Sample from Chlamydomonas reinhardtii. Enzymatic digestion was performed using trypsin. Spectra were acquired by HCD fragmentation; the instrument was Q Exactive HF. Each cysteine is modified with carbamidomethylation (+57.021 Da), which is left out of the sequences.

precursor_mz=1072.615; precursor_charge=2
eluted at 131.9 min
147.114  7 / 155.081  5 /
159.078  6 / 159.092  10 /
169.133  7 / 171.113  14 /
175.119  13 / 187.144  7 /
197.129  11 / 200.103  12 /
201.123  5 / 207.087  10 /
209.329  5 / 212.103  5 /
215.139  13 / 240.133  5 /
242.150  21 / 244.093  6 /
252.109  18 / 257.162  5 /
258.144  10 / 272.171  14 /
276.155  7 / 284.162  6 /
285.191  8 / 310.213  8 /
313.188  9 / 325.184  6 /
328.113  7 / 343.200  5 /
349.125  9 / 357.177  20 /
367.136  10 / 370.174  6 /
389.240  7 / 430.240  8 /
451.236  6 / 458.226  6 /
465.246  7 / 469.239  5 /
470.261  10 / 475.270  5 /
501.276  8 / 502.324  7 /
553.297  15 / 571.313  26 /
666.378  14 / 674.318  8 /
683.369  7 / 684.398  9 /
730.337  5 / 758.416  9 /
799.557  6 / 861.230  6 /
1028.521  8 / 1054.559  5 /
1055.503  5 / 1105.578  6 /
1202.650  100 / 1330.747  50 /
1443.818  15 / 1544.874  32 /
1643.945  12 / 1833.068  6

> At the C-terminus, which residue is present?
R, that is, arginine.

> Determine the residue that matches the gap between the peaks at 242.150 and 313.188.
With a residue mass of 71.037, alanine (A) matches the gap of 71.038.

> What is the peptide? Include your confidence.
IGAASTVTIKPTFVSAVATGPR (99%)

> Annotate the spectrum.
  175.12 y1
  272.17 y2
  430.24 y4
  758.42 y8
  553.30 y11^2
  1202.65 y12
  1330.75 y13
  1443.82 y14
  171.11 b2
  242.15 b3
  313.19 b4
  1544.87 b16
  1643.95 b17
  683.37 b8-H2O
  285.19 a4
  155.08 internal GP
  159.08 internal AS
  187.14 internal TI-CO
  197.13 internal TI-H2O
  200.10 internal GAA
  201.12 internal TV
  215.14 internal TI
  240.13 internal VSA-H2O
  258.14 internal VSA
  343.20 internal AVAT

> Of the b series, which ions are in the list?
b2, b3, b4, b16 and b17.

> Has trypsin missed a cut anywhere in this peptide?
Zero missed sites.

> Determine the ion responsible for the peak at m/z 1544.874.
For m/z 1544.874, the assignment is b16: the first 16 residues (IGAASTVTIKPTFVSA), charge 1+.

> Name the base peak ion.
That peak, m/z 1202.650, is y12: the last 12 residues (PTFVSAVATGPR), charge 1+.